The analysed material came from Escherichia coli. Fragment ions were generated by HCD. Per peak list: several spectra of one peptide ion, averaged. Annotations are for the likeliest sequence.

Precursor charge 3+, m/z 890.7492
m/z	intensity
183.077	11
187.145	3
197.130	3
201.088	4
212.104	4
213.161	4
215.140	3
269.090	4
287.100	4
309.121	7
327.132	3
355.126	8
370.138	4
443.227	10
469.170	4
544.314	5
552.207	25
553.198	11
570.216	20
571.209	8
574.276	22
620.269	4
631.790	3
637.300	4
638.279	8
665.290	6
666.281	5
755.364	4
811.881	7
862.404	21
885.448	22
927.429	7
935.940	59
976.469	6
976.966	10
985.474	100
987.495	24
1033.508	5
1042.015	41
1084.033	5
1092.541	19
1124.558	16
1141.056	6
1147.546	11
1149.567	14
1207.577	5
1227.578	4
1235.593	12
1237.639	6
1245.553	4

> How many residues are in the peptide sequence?
It has 23 residues.

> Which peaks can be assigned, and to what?
985.47 [y16++], 935.94 [y15++], 1042.02 [y17++], 574.28 [y9++], 885.45 [y7], 862.40 [y14++], 570.22 [b6-H2O], 1092.54 [y18++], 1149.57 [y19++], 1235.59 [y21++], 1147.55 [y9], 183.08 [b2-H2O], 443.23 [y7++], 976.97 [y16-NH3++], 355.13 [b4-H2O], 811.88 [y13++], 927.43 [y15-NH3++], 976.47 [y16-H2O++], 1141.06 [y19-NH3++], 1033.51 [y17-NH3++], 1084.03 [y18-NH3++], 213.16 [internal IV], 201.09 [b2], 287.10 [internal GDN], 1245.55 [y10-NH3], 469.17 [b5-H2O], 215.14 [internal TI], 197.13 [internal TI-H2O], 631.79 [y10++], 187.15 [internal TI-CO]

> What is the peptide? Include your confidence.
EAGDNTIVFTNFVDFDSSWGHRR 0.99

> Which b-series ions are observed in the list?
b2.

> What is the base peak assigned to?
m/z 985.474, ion y16++, the last 16 residues (VFTNFVDFDSSWGHRR), charge 2+.

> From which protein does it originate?
Phosphopentomutase (deoB, P0A6K6), residues 291 to 313.

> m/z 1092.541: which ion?
You are looking at y18++ at m/z 1092.541, which corresponds to the last 18 residues (TIVFTNFVDFDSSWGHRR), charge 2+.